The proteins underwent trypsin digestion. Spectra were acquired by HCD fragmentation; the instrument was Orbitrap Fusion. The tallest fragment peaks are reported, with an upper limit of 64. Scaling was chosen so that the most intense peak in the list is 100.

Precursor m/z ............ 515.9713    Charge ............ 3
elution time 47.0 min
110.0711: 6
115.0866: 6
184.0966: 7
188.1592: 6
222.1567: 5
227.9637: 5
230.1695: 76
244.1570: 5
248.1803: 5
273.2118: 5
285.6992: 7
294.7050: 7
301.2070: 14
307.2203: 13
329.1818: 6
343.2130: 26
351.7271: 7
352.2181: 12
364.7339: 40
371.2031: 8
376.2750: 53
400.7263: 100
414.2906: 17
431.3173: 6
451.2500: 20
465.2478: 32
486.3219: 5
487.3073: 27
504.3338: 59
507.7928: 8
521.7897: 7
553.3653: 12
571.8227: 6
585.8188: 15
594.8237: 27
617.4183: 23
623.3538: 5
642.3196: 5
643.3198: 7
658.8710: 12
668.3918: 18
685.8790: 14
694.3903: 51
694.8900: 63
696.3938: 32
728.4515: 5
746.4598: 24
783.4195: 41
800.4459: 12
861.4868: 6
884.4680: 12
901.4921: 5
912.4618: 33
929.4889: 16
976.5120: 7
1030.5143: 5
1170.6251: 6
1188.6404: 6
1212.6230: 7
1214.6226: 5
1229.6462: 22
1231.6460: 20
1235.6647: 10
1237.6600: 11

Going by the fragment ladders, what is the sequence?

The uncharged mass of the precursor at m/z 515.9713 (3+) is 1544.892 Da.

In the y series, reading runs from the C-terminus and begins at water plus a proton (19.018):
y1 376.2750: +357.2572 = K(+229.16)
y2 504.3338: +128.0588 = Q
y3 617.4183: +113.0845 = L/I
y4 746.4598: +129.0415 = E
y5 861.4868: +115.0270 = D
y6 976.5120: +115.0252 = D
From: last y ion; to: whole peptide (MH+); difference: 569.39 = an unassigned stretch

The b series is read from the N-terminus and starts from a proton (1.007):
b1 301.2070: +300.1997 = A with the terminal +229.16
b2 414.2906: +113.0836 = L/I
b? 800.4459: +386.1553 = an unassigned stretch
b? 929.4889: +129.0430 = E
b? 1170.6251: +241.1362 = possibly L/I + Q
(MH+ - H2O) less the final b ion: 357.26 = K(+229.16)

Given the precursor mass, the b ion at 414.2906 and the y ion at 976.5120 break bonds that are 156.10 apart: R

[TMT6plex]-ALRDDEIQK[TMT6plex], calculated mass 1544.893 Da, is the peptide that was matched. These steps cannot tell L from I.

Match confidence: confident
Fragment annotation: 230.1695 [tag ion], 244.1570 [y2-17^2], 273.2118 [a1], 285.6992 [b3^2], 301.2070 [b1], 343.2130 [b4^2], 376.2750 [y1], 400.7263 [b5^2], 414.2906 [b2], 465.2478 [b6^2], 486.3219 [y2-18], 487.3073 [y2-17], 504.3338 [y2], 521.7897 [b7^2], 553.3653 [b3-17], 585.8188 [b8^2], 617.4183 [y3], 623.3538 [y8^2], 668.3918 [b4-17], 728.4515 [y4-18], 746.4598 [y4], 783.4195 [b5-17], 800.4459 [b5], 861.4868 [y5], 901.4921 [a6], 912.4618 [b6-17], 929.4889 [b6], 976.5120 [y6], 1170.6251 [b8]